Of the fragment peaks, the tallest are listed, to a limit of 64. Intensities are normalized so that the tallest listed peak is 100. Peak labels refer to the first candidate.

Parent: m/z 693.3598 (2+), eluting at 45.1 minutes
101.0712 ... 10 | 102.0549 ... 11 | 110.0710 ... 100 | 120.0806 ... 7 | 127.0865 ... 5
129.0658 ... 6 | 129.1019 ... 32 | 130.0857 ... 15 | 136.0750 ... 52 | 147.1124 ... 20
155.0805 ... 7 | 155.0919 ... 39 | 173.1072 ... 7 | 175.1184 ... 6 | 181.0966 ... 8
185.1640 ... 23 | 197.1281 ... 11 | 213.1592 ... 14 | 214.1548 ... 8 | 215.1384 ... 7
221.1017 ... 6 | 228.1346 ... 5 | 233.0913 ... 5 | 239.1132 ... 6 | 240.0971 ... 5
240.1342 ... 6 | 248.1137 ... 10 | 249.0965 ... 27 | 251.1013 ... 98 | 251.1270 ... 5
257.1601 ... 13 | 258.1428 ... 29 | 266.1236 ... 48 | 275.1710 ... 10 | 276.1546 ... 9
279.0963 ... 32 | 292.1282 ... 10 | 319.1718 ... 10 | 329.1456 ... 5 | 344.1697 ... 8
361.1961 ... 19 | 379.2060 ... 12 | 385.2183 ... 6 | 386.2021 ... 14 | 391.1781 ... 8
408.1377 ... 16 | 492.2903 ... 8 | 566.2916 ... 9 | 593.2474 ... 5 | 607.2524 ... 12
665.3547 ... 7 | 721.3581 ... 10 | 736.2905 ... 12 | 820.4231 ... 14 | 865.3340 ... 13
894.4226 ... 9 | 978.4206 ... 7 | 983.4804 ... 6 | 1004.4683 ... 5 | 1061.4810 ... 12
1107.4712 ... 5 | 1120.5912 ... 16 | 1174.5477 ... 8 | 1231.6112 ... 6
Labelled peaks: 147.1124: y1, 275.1710: y2, 566.2916: y4, 665.3547: y5, 894.4226: y7, 1120.5912: y9, 266.1236: b2, 379.2060: b3, 492.2903: b4, 721.3581: b6, 820.4231: b7, 983.4804: b8, 129.1019: y1-H2O, 130.0857: y1-NH3, 257.1601: y2-H2O, 258.1428: y2-NH3, 385.2183: y3-H2O, 386.2021: y3-NH3, 1231.6112: y10-NH3, 248.1137: b2-H2O, 249.0965: b2-NH3, 361.1961: b3-H2O, 228.1346: internal-IN, 292.1282: internal-YQ, 329.1456: internal-NDV, 101.0712: imm(Q), 110.0710: imm(H), 136.0750: imm(Y)
Likeliest peptide: HQLINDVYQQK, probability 0.99
Calculated monoisotopic mass: 1384.7099 Da
Mass error: -3.5 ppm
Matched intensity: 54%
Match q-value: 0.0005
Order taken from the database: H1-Q2, N5-D6

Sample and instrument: The enzyme used for digestion was trypsin. Fragmentation: HCD; instrument: Q Exactive.